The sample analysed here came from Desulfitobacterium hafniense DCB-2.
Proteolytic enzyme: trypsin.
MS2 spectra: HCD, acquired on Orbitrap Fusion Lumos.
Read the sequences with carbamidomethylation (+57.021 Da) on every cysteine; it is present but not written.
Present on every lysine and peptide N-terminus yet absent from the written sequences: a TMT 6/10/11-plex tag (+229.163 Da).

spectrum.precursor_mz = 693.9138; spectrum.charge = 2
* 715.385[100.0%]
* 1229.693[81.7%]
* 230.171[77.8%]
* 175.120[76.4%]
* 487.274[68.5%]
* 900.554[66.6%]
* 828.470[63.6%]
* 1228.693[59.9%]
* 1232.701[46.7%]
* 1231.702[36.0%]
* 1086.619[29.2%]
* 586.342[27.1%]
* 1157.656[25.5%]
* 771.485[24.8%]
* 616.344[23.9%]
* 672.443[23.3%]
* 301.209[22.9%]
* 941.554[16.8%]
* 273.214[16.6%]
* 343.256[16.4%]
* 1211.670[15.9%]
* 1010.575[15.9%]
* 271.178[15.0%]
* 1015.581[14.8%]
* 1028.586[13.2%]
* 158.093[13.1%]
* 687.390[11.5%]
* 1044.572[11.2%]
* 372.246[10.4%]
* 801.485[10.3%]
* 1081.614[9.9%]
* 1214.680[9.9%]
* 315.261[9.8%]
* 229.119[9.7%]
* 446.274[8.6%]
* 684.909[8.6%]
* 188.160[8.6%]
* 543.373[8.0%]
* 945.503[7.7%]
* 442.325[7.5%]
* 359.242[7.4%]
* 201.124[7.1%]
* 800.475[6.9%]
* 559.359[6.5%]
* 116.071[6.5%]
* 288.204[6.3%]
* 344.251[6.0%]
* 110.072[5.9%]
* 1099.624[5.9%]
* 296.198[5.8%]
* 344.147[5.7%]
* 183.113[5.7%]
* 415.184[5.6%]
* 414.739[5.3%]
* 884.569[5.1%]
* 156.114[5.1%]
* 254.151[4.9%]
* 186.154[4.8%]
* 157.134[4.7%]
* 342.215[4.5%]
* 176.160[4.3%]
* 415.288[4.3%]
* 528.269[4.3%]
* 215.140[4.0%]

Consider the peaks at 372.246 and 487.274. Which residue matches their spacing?
The spacing comes out at 115.028. That corresponds to aspartate (D), residue mass 115.027.

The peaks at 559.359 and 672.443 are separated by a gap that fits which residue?
Gap: 113.084 | Match: leucine or isoleucine (L/I) | Residue mass: 113.084

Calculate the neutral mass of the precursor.
The calculation (m/z − 1.00728) × 2 returns 1385.813 Da.

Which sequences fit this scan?
- AADVELLSAIR [0.99]

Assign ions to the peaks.
ion	m/z
b5	715.39
whole tag	230.17
y1	175.12
b3	487.27
y8	900.55
b6	828.47
y10	1086.62
b4	586.34
y6	672.44
b1	301.21
b7	941.55
a1	273.21
b8-H2O	1010.58
y2-NH3	271.18
y9	1015.58
b8	1028.59
y1-NH3	158.09
a5	687.39
b2	372.25
y7	801.49
b9-H2O	1081.61
internal VE	229.12
y4	446.27
p-H2O 2+	684.91
y3	359.24
internal LS	201.12
a6	800.48
y5	559.36
y2	288.20
a2	344.25
b9	1099.62
internal DVE	344.15
internal LS-H2O	183.11
internal ADVE	415.18
y3-NH3	342.22

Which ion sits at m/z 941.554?
The ion at m/z 941.554 is b7, corresponding to the first 7 residues (AADVELL), charge 1+.

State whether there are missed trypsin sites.
None.

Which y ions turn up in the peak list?
y1, y2, y3, y4, y5, y6, y7, y8, y9 and y10.

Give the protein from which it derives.
Stage 0 sporulation protein A homolog (Dhaf_1194, B8G137), residues 109 to 119.